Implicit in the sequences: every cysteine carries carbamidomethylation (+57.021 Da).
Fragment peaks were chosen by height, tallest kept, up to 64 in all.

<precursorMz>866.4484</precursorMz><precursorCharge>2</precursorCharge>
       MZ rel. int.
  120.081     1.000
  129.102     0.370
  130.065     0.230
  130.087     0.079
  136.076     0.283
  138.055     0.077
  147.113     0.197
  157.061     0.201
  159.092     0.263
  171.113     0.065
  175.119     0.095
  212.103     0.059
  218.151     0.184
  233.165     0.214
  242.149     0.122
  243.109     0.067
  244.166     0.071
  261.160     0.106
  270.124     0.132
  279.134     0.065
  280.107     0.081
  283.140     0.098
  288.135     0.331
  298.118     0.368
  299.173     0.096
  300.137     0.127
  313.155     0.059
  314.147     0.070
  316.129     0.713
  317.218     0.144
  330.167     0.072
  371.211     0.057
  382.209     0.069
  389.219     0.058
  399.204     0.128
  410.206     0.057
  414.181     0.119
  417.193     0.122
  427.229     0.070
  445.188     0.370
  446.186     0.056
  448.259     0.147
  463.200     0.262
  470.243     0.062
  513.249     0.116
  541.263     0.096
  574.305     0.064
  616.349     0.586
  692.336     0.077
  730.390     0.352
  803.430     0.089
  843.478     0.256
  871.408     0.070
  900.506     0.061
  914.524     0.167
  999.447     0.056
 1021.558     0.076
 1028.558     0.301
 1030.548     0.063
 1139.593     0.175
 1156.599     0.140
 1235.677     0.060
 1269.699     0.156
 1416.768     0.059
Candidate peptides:
1. EWFLQNAINPAMVAK (0.99)
Theoretical neutral mass: 1730.8814 Da; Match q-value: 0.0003; From protein: Glucose-6-phosphate isomerase (M513_06373, A0A085M671)
What each peak is:
imm F	120.081
y1-H2O+	129.102
y1-NH3+	130.087
y1+	147.113
imm W	159.092
internal VA	171.113
internal NP	212.103
y2+	218.151
internal FL-CO	233.165
internal LQ	242.149
internal QN	243.109
internal FL	261.160
internal NPA	283.140
a2+	288.135
b2-H2O+	298.118
internal NAI	299.173
internal PAM	300.137
internal QNA	314.147
b2+	316.129
y3+	317.218
internal FLQ	389.219
internal PAMV	399.204
internal NPAM	414.181
internal LQNA	427.229
b3-H2O+	445.188
y4+	448.259
b3+	463.200
internal PAMVA	470.243
y6+	616.349
y7+	730.390
y8+	843.478
b7-H2O+	871.408
y10+	1028.558
y11-NH3+	1139.593
y12+	1269.699
y13+	1416.768

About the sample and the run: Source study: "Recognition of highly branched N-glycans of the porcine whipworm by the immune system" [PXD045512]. The biological material was derived from Trichuris suis. The study characterises N-glycans of the porcine whipworm Trichuris suis and tests their recognition by lectins, C-reactive protein and infected pig sera using a natural glycan microarray. The deposited LC-MS/MS run is a proteomic identification of a selected SDS-PAGE gel band from worm material. The proteins had been digested by trypsin. Instrument used: Q Exactive.